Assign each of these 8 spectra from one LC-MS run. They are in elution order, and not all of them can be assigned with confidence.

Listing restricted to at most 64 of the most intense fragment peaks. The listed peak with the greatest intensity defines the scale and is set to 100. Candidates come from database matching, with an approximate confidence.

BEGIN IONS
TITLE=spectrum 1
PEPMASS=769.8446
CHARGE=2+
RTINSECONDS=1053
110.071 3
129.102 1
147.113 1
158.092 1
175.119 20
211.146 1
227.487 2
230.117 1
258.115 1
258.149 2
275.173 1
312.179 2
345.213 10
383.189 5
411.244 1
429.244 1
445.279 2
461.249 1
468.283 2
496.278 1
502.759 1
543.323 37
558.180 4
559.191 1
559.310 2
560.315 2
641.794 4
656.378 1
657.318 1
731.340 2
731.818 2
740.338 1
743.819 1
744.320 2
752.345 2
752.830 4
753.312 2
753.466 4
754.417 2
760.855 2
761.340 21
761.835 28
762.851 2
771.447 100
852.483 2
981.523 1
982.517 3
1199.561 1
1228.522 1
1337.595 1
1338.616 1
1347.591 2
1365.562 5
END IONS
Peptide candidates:
1. QEYDESGPSIVHR, carrying a sodium ion in place of a proton (+21.982 Da) at an undetermined site [0.40]
2. something else [0.60]
Peak identities: precursor-NH3^2+ isotope (761.835), precursor-NH3^2+ (761.340), y1 (175.119), b4 (558.180), H immonium (110.071), y8 (852.483), y2 (312.179), precursor-H2O^2+ (760.855), y3 (411.244), y9 (981.523), y1-NH3 (158.092)

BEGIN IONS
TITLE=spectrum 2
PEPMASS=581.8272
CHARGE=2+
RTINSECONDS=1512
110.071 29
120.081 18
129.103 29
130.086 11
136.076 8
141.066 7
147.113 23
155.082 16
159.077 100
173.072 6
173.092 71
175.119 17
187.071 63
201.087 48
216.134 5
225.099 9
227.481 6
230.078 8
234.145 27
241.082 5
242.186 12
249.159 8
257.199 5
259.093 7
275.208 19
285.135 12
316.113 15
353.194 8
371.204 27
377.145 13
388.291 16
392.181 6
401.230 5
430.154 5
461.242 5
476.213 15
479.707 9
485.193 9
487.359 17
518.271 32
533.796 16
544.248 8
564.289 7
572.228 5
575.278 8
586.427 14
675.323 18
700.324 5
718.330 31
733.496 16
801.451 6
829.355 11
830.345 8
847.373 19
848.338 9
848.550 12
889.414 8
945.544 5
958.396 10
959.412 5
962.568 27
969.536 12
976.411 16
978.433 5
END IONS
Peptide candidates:
1. AENDFVVLKK [0.99]
PTMs: none
Elemental formula: C53H87N13O16
Bond coverage: 7 of 9
Stretches of unproven order: A1-E2, N3-D4
Peak identities: a2 (173.092), b2 (201.087), y1-H2O (129.103), y8 (962.568), y1 (147.113), y2 (275.208), F immonium (120.081), y4 (487.359), y3 (388.291), y6 (733.496), internal-NDFV (476.213), y5 (586.427), internal-NDF (377.145), y1-NH3 (130.086), b4 (430.154), y8-NH3 (945.544), internal-DFVV (461.242), y2-H2O (257.199)

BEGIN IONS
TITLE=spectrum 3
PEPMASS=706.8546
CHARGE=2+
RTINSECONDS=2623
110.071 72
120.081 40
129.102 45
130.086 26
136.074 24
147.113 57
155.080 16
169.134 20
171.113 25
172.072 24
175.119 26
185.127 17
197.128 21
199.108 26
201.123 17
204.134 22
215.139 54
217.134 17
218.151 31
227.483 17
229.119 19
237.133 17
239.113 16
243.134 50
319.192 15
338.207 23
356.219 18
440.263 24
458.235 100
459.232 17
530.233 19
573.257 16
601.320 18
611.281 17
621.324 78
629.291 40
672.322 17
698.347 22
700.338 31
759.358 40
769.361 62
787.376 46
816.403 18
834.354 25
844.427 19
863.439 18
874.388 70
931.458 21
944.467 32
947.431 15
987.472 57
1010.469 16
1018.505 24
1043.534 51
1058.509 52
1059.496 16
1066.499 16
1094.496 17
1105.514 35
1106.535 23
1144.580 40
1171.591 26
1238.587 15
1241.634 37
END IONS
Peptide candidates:
1. GNPTVEVDLFTAK plus a sodium ion in place of a proton (+21.982 Da), site not determined [0.90]
Taxon: Bos taurus
Peak identities: y11^2+ (621.324), y1 (147.113), y9 (1043.534), y1-H2O (129.102), y10 (1144.580), F immonium (120.081), y11 (1241.634), y8 (944.467), y2 (218.151), y1-NH3 (130.086), b8 (834.354), b2 (172.072), precursor-NH3^2+ (698.347), y2-NH3 (201.123), b10 (1094.496), b9 (947.431), y3 (319.192)

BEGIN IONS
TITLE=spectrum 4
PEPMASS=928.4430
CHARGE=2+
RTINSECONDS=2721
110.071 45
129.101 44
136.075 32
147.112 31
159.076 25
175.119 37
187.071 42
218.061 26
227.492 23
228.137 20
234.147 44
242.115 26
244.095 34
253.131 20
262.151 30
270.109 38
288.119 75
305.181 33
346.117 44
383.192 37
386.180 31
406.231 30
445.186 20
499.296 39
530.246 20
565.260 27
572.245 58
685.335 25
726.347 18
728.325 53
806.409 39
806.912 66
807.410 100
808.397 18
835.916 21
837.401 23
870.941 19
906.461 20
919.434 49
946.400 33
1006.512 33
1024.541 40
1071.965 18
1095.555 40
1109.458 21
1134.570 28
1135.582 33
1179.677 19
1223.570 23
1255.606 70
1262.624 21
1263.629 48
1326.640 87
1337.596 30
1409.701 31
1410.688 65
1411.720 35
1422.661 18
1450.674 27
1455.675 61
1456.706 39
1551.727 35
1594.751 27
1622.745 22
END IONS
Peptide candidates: not identified

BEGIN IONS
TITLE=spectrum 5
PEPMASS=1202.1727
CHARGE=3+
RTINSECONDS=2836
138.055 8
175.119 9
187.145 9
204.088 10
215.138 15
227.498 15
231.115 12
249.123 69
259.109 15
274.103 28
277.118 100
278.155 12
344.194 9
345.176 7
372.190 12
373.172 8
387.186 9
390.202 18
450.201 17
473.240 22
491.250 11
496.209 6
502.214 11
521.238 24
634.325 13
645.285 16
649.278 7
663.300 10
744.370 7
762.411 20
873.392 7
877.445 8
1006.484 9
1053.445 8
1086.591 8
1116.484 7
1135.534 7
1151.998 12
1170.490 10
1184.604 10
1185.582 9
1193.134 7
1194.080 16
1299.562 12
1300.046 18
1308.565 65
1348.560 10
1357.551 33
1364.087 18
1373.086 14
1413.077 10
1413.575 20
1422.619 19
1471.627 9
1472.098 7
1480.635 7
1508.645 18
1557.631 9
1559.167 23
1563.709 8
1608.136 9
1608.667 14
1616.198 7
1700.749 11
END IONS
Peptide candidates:
1. EFITGDVEPTDAESEWHS(+79.97)ETEEEDKLAGDMK [0.75]
2. EFITGDVEPTDAESEWHSET(+79.97)EEEDKLAGDMK [0.15]
3. EFITGDVEPTDAES(+79.97)EWHSETEEEDKLAGDMK [0.05]
Too few site-determining ions to place the modification firmly.
Taxon: Bos taurus
Peak identities (first sequence): b2 (277.118), a2 (249.123), y23-H3PO4^2+ (1308.565), y23^2+ (1357.551), internal-TGD (274.103), y5 (521.238), y28-H3PO4^2+ (1559.167), b4-H2O (473.240), y24-NH3^2+ (1413.575), y7 (762.411), y25-H3PO4^2+ (1422.619), y27-H3PO4^2+ (1508.645), b3 (390.202), y4 (450.201), b6-H2O (645.285), b2-H2O (259.109), internal-IT (215.138), y24-H3PO4^2+ (1373.086), y6 (634.325), y2 (278.155), b3-H2O (372.190), y20-H3PO4^2+ (1151.998), internal-EEDK (502.214), b4 (491.250), y15-H3PO4 (1700.749), y24-H2O^2+ (1413.077), y23-H2O^2+ (1348.560), b6 (663.300), y25^2+ (1471.627), y9 (1006.484), y27^2+ (1557.631), y28^2+ (1608.136), internal-ITGD (387.186), internal-IT-CO (187.145), y14-H3PO4 (1563.709), internal-EDK (373.172), y8 (877.445), y10 (1135.534), b7-H2O (744.370), y19-H3PO4^2+ (1116.484), b8-H2O (873.392)

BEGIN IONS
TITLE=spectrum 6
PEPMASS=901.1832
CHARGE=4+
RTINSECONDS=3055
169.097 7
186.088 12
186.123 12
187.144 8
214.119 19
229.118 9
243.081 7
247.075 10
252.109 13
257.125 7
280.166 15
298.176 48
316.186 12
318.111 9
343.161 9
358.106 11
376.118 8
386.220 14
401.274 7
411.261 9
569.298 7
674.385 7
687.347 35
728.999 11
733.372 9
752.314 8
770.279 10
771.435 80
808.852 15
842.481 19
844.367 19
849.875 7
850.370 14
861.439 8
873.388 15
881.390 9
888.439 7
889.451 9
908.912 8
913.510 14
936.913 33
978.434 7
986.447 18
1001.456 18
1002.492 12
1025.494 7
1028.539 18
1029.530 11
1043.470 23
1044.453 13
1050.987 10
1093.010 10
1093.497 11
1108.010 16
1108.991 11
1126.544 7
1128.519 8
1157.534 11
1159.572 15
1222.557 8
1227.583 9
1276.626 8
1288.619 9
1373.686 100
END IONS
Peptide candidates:
1. KN(+0.98)HEEEMKEFSNQLAGQVNVEMDAAPAVDLTR [0.45]
2. KNHEEEMKEFSN(+0.98)QLAGQVNVEMDAAPAVDLTR [0.35]
3. KNHEEEMKEFSNQ(+0.98)LAGQVNVEMDAAPAVDLTR [0.05]
4. something else [0.15]
Too few site-determining ions to place the modification firmly.
Taxon: Bos taurus
Peak identities (first sequence): y7 (771.435), y8 (842.481), b17^2+ (1001.456), y10 (1028.539), b19^2+ (1108.010), y11 (1159.572), b14^2+ (873.388), y9 (913.510), y7^2+ (386.220), y3-H2O^2+ (186.123), b20^2+ (1157.534), internal-EMD-H2O (358.106), b18^2+ (1050.987), y12 (1288.619), internal-MDA (318.111), b8^3+ (343.161), b15^2+ (908.912), internal-EMD (376.118), y6 (674.385), internal-AGQ (257.125)

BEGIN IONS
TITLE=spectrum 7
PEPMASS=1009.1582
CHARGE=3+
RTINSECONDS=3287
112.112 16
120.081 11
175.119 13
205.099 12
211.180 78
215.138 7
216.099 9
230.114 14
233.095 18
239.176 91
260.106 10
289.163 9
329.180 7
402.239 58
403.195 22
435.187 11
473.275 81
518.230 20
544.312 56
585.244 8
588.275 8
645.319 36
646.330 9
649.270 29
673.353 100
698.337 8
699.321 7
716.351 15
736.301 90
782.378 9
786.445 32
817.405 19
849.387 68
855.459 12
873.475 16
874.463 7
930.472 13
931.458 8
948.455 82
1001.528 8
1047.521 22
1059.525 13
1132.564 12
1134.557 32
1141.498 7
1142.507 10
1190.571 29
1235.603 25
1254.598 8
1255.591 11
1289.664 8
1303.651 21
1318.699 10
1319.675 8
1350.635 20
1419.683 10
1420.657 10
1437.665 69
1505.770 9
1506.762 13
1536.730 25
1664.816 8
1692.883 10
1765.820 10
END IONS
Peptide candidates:
1. (+26.02)-VLYAAELSQMQTQVSDTSVVLSMDNNR [0.90]
PTMs: an acetaldehyde adduct on the N-terminus
Bond coverage: 23 of 26
Taxon: Bos taurus
Stretches of unproven order: V1-L2, T12-Q13, D24-N25
Peak identities: b6 (673.353), b2 (239.176), y6 (736.301), y8 (948.455), b4 (473.275), a2 (211.180), y13 (1437.665), y7 (849.387), b3 (402.239), b5 (544.312), b7 (786.445), y10 (1134.557), y5 (649.270), y14 (1536.730), y11 (1235.603), y9 (1047.521), y4 (518.230), y12 (1350.635), b8 (873.475), internal-QT (230.114), y1 (175.119), b10 (1132.564), b8-H2O (855.459), internal-YAAE (435.187), internal-QM (260.106), y16 (1765.820), y2 (289.163), internal-SQ (216.099), b9 (1001.528), internal-LSQ (329.180)

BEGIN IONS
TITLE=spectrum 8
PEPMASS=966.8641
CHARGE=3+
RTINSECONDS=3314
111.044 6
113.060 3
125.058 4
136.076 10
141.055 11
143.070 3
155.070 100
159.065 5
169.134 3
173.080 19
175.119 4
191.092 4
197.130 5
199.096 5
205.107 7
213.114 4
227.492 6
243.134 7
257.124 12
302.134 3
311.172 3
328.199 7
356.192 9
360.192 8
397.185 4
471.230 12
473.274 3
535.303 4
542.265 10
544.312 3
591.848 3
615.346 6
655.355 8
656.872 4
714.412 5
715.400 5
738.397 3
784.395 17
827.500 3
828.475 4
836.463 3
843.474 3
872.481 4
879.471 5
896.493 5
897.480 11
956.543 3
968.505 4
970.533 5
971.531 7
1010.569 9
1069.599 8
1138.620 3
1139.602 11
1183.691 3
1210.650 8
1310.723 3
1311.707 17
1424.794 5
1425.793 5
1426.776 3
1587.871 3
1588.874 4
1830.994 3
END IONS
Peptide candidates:
1. VGAGAPVYLAAVLEYLTAEILELAGN(-17.03)AAR [0.70]
2. something else [0.30]
Peak identities: b14 (1311.707), y8 (784.395), y5 (471.230), internal-GAGA (257.124), y9 (897.480), y11 (1139.602), y6 (542.265), Y immonium (136.076), b5 (356.192), y10 (1010.569), internal-PVY (360.192), b12 (1069.599), y12 (1210.650), y7 (655.355), a5 (328.199), internal-PVYLAA (615.346), y4-NH3^2+ (199.096), b11 (970.533), y14 isotope (1425.793), y14 (1424.794), y9-H2O (879.471), b9 (828.475), b16 isotope (1588.874), y4-NH3 (397.185), y1 (175.119), internal-PVYLA (544.312), internal-TAE (302.134), internal-PVYL (473.274), b16 (1587.871)

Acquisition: Sample organism: Bos taurus. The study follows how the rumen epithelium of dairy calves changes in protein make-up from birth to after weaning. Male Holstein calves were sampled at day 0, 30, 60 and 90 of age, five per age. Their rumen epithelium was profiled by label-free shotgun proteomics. Conditions of this sample: strain: Holstein; material: rumen epithelium. Proteins were proteolysed with trypsin. The peptide ions were fragmented by HCD; the mass spectrometer was Q Exactive HF.